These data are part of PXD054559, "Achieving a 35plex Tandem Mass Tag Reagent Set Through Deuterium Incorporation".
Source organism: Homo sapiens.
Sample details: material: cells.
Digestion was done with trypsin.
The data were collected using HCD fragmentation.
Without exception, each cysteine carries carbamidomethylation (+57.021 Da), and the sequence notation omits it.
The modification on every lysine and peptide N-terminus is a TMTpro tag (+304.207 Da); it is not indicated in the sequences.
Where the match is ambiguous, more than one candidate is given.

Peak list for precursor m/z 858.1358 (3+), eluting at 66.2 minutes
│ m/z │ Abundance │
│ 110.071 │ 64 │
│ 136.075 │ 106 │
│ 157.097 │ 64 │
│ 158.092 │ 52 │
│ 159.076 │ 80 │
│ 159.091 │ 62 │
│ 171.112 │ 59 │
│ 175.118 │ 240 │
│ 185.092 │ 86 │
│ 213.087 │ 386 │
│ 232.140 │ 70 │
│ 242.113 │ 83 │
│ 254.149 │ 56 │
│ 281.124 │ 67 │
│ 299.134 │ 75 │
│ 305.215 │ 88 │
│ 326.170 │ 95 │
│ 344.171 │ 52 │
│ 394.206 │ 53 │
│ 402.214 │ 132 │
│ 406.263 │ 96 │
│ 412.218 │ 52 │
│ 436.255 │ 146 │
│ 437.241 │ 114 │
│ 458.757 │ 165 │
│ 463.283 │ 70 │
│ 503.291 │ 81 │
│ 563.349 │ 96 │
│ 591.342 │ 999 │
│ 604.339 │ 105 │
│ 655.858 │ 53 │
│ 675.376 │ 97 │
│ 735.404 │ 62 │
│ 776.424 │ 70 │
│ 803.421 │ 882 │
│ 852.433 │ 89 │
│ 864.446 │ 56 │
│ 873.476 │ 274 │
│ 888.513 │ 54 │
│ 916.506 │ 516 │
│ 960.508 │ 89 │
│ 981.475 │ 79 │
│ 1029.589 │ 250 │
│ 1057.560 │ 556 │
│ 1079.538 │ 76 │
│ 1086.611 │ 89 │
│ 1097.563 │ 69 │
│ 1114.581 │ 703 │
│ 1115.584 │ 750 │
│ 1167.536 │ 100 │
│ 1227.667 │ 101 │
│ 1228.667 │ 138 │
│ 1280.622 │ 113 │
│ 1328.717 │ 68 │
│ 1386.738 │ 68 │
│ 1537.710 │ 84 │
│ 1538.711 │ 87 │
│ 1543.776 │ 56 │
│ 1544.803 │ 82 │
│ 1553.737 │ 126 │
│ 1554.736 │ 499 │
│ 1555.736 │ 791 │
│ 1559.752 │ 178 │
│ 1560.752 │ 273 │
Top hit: TGQPDLLGTGTLGPSPTATGTLGR, 99%
Modified residues: only the fixed ones
Bond coverage: 19 of 23
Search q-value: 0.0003
Annotation: 175.118 = y1; 232.140 = y2; 503.291 = y5; 604.339 = y6; 675.376 = y7; 776.424 = y8; 873.476 = y9; 437.241 = y9²⁺; 960.508 = y10; 1057.560 = y11; 1114.581 = y12; 1227.667 = y13; 1328.717 = y14; 406.263 = b1; 463.283 = b2; 591.342 = b3; 803.421 = b5; 916.506 = b6; 1029.589 = b7; 1086.611 = b8; 158.092 = y1-NH3; 1097.563 = y12-NH3; 655.858 = y14-H2O²⁺; 563.349 = a3; 888.513 = a6; 157.097 = internal-PS-CO; 159.076 = internal-GT; 171.112 = internal-LG; 185.092 = internal-PS; 213.087 = internal-PD; 242.113 = internal-GPS; 326.170 = internal-PDL; 305.215 = intact tag; 1115.584 = y12 13C; 1228.667 = y13 13C